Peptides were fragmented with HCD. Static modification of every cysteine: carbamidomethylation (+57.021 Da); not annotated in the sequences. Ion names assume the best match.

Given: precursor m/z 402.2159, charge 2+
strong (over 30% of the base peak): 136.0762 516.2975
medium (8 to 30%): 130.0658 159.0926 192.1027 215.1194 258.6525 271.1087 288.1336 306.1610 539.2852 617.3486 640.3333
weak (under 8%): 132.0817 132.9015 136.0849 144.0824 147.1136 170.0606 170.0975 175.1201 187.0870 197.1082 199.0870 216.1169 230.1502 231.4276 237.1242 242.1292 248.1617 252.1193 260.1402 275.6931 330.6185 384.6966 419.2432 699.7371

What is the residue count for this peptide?
Length: 6 residues.

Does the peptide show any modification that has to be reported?
None.

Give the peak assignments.
159.0926 is Imm-W | 175.1201 is y1 | 258.6525 is y4^2+ | 260.1402 is a2 | 288.1336 is b2 | 306.1610 is y2 | 419.2432 is y3 | 516.2975 is y4 | 617.3486 is y5

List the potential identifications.
WTPLMR (prob. 0.99)